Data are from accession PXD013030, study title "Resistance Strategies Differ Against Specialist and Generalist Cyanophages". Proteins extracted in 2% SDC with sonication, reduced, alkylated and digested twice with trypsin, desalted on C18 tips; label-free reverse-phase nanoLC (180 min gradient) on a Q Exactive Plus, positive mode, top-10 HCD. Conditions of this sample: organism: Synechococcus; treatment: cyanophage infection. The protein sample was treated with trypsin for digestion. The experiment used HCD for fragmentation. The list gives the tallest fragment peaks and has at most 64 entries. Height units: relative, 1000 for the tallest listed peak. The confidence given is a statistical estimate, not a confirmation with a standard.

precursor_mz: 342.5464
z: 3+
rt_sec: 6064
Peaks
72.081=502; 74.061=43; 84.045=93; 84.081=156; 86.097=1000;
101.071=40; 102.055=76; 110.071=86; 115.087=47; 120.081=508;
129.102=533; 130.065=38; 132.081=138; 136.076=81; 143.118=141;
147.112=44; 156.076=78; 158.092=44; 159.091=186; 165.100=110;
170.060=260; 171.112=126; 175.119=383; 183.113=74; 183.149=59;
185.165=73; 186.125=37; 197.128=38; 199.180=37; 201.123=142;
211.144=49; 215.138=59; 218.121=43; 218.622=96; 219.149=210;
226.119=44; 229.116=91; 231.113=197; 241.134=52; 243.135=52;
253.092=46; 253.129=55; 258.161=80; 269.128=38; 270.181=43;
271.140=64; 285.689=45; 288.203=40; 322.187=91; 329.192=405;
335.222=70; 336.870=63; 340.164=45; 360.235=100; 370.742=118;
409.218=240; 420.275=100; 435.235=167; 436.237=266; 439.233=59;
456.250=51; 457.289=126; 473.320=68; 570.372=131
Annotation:
- imm. V, 72.081
- imm. K-NH3, 84.081
- imm. L/I, 86.097
- y1-NH3, 158.092
- imm. W, 159.091
- y3++, 165.100
- y1, 175.119
- a2, 258.161
- int VAV, 270.181
- y5++, 285.689
- y3, 329.192
- y6++, 335.222
- precursor-NH3+++, 336.870
- y7++, 370.742
- y8++, 420.275
- y4, 457.289
- y5, 570.372
First choice: WVAVIKPGR
How sure: 99%
Next best: none close
Modified residues: none
Explained intensity: 42%
Bonds covered: 7 of 8
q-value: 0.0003
Specificity: one end was not made by the enzyme
Order not fixed by the main ion series: P7-G8